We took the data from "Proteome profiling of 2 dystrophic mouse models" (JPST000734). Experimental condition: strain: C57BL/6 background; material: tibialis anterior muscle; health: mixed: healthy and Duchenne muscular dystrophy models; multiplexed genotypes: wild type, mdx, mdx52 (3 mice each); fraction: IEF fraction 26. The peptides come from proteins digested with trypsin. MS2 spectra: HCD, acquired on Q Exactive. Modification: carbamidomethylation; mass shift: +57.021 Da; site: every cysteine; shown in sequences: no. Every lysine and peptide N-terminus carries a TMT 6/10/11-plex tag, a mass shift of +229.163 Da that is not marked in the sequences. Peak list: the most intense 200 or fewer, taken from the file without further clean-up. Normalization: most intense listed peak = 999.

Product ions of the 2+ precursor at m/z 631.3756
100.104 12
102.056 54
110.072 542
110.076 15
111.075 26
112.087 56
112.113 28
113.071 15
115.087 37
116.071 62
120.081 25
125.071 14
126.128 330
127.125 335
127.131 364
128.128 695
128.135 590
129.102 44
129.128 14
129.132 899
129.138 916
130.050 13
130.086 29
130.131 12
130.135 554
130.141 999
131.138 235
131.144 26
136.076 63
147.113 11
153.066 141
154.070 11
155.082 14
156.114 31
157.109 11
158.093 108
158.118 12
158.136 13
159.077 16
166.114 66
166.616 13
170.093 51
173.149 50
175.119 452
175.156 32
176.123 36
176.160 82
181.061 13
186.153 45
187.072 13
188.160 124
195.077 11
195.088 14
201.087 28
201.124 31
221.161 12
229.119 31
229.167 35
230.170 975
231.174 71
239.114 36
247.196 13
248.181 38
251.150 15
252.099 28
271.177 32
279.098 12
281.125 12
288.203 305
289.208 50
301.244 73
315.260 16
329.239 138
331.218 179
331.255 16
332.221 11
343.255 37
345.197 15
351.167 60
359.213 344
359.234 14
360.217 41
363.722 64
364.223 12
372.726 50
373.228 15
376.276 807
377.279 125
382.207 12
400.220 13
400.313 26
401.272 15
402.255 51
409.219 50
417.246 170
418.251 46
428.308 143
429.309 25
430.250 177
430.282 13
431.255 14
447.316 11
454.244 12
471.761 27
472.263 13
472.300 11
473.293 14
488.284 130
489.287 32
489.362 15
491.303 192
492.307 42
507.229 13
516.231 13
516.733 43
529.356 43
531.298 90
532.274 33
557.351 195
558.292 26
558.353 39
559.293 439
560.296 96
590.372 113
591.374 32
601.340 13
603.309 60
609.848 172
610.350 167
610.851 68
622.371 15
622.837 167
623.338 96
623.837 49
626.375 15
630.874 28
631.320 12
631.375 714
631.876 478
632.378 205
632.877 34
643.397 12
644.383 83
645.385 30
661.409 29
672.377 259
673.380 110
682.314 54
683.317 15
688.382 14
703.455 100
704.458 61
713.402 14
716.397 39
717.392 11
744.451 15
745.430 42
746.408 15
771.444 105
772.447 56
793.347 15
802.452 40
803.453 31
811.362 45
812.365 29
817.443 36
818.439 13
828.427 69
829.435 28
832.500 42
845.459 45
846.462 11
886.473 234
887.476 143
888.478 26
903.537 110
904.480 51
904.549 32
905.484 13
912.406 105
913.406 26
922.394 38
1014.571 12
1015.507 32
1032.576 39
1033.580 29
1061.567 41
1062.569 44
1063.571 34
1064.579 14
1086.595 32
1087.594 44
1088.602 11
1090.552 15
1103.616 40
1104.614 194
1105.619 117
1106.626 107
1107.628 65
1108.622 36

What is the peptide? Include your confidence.
EAELVDK - 99%

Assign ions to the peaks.
376.276 y1, 491.303 y2, 590.372 y3, 703.455 y4, 832.500 y5, 903.537 y6, 359.213 b1, 430.250 b2, 559.293 b3, 672.377 b4, 771.444 b5, 886.473 b6, 473.293 y2-18, 331.218 a1, 402.255 a2, 531.298 a3, 644.383 a4, 622.371 prec-18(2+), 631.375 prec(2+), 102.056 E immonium, 230.170 intact tag, 126.128 reporter ion, 127.125 reporter ion, 127.131 reporter ion, 128.128 reporter ion, 128.135 reporter ion, 129.128 reporter ion, 129.132 reporter ion, 129.138 reporter ion, 130.131 reporter ion, 130.135 reporter ion, 130.141 reporter ion, 131.138 reporter ion, 131.144 reporter ion, 231.174 intact tag+i, 332.221 a1+i, 360.217 b1+i, 377.279 y1+i, 431.255 b2+i, 492.307 y2+i, 560.296 b3+i, 591.374 y3+i, 631.876 prec(2+)+i, 632.378 prec(2+)+2i, 632.877 prec(2+)+3i, 645.385 a4+i, 673.380 b4+i, 704.458 y4+i, 772.447 b5+i, 887.476 b6+i, 888.478 b6+2i

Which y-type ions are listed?
y1, y2, y3, y4, y5 and y6.

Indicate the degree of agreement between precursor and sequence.
The error is +2.8 ppm, given a calculated m/z of 631.3738.

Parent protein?
Receptor-interacting serine/threonine-protein kinase 3 (Ripk3, Q9QZL0), residues 224 to 230.

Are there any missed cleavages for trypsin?
It has none.